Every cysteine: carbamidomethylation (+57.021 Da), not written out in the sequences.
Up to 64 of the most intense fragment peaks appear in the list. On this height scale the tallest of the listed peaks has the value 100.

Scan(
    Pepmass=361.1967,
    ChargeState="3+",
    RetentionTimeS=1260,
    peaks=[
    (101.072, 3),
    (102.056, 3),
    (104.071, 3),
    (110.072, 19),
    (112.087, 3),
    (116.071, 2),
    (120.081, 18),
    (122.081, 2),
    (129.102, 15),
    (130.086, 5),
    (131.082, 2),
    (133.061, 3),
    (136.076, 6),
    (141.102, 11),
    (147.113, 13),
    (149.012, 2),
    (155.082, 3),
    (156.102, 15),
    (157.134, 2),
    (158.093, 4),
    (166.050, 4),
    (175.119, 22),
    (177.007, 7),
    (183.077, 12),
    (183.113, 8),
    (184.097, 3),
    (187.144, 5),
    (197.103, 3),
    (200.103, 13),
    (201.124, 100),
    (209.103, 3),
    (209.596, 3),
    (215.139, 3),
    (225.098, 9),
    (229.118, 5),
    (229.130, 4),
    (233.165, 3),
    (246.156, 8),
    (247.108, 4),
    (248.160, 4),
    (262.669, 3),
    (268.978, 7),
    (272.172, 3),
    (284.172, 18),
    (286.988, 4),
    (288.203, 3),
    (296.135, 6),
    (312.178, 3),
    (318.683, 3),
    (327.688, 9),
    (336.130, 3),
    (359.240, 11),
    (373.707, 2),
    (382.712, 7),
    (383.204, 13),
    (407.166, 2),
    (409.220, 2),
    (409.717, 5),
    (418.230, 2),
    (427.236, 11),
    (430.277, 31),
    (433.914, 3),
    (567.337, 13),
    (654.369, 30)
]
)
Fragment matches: 201.12 (a2), 430.28 (y4), 654.37 (y6), 175.12 (y1), 110.07 (immonium H), 284.17 (y5^2), 383.20 (y7-NH3^2), 200.10 (AQ internal), 567.34 (y5), 427.24 (y8^2), 359.24 (y3), 327.69 (y6^2), 225.10 (SH internal), 246.16 (y2), 382.71 (y7-H2O^2), 296.14 (SHA internal), 229.12 (b2), 158.09 (y1-NH3), 229.13 (y2-NH3), 197.10 (SH-CO internal), 209.10 (HA internal), 318.68 (y6-H2O^2), 112.09 (immonium R-NH3), 101.07 (immonium Q), 418.23 (y8-H2O^2), 409.22 (SHAI internal)
Rank 1: DIAQSHAIAR
Confidence in the match: 99%
Competing matches: -
PTMs: none; Chemical formula: C45H76N16O15; Explained intensity: 64%; Bond coverage: 7 of 9; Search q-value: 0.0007

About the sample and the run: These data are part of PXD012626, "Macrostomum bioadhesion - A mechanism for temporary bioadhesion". The sample under study is from Macrostomum lignano. Recorded for this sample: strain: DV1. Proteins were subjected to digestion with trypsin. Acquisition details: instrument Q Exactive, fragmentation HCD.